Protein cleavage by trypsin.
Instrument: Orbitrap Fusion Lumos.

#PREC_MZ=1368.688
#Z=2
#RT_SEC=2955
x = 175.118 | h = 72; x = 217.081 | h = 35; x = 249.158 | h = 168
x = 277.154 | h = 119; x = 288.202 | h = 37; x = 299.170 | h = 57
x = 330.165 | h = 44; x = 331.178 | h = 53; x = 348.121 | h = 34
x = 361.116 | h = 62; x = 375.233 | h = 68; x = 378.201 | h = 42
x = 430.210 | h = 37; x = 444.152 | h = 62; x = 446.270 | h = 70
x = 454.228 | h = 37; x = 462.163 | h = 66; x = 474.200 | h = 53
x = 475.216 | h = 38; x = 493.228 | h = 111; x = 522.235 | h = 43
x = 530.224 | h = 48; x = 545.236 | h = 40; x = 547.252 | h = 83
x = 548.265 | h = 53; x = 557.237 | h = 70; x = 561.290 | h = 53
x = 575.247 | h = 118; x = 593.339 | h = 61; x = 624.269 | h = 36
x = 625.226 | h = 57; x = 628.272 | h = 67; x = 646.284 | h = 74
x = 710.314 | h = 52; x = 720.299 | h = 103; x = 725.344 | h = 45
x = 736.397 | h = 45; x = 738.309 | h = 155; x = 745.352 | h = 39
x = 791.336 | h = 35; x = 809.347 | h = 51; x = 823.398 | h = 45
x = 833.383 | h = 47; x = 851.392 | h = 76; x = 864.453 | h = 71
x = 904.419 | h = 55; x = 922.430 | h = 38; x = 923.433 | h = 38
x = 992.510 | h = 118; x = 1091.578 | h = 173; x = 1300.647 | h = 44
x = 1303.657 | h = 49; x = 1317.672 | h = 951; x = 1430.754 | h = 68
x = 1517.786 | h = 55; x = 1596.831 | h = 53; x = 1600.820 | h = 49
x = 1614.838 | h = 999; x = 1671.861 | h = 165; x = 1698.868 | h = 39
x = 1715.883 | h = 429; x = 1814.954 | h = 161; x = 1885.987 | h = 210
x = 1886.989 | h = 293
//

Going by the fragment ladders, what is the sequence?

Converting the precursor at m/z 1368.688 (2+) to neutral mass gives 2735.361 Da.

y ladder, read from the C-terminal end, beginning with water plus a proton (19.018):
y1 175.118: +156.100 = R
y2 288.202: +113.084 = L/I
y3 375.233: +87.031 = S
y4 446.270: +71.037 = A
y5 593.339: +147.069 = F
y6 736.397: +143.058 = E(+14.02)
y7 864.453: +128.056 = Q
y8 992.510: +128.057 = Q
y9 1091.578: +99.068 = V
y11 1317.672: +226.094 = perhaps E + P (order unknown)
y12 1430.754: +113.082 = L/I
y13 1517.786: +87.032 = S
y14 1614.838: +97.052 = P
y15 1715.883: +101.045 = T
y16 1814.954: +99.071 = V
y17 1885.987: +71.033 = A
Going from the last y ion to the whole peptide (MH+): 850.38 = a stretch of undetermined residues

Reading from the N-terminal end, the b series starts at a proton (1.007):
b2 277.154: +276.147 = perhaps L/I + Y (order unknown)
b3 378.201: +101.047 = T
b4 493.228: +115.027 = D
b5 624.269: +131.041 = M
b ion 738.309: +114.040 = perhaps N, or G + G
b ion 851.392: +113.083 = L/I
b ion 922.430: +71.038 = A

Result: [gap 276.147]TDM[gap 114.040]LAVTPSL[gap 226.094]VQQE[Methyl]FASLR, incomplete where a mass is shown. Mass does not tell L from I, so L stands for either.

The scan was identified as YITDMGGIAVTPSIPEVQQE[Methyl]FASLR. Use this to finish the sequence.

Gap 276.147 -> YI (276.147)
Gap 114.040 -> GG (114.043)
Gap 226.094 -> PE (226.095)
The peptide's calculated mass is 2735.384 Da.

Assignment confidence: highly likely
Ions assigned:
  175.118 y1 +R
  288.202 y2 +L
  375.233 y3 +S
  446.270 y4 +A
  593.339 y5 +F
  736.397 y6 +E[Methyl]
  864.453 y7 +Q
  992.510 y8 +Q
  1091.578 y9 +V
  1317.672 y11 +PE
  1430.754 y12 +I
  1517.786 y13 +S
  1614.838 y14 +P
  1715.883 y15 +T
  1814.954 y16 +V
  1885.987 y17 +A
  277.154 b2 +YI
  378.201 b3 +T
  493.228 b4 +D
  624.269 b5 +M
  738.309 b7 +GG
  851.392 b8 +I
  922.430 b9 +A
  1300.647 y11-17
  1596.831 y14-18
  1698.868 y15-17
  475.216 b4-18
  720.299 b7-18
  833.383 b8-18
  904.419 b9-18
  249.158 a2
  710.314 a7
  823.398 a8
  217.081 internal TD
  299.170 internal GGIA
  330.165 internal ITD
  348.121 internal TDM
  361.116 internal DMGG
  454.228 internal PEVQ
  725.344 internal PEVQQE[Methyl]
  923.433 b9 M+1
  1886.989 y17 M+1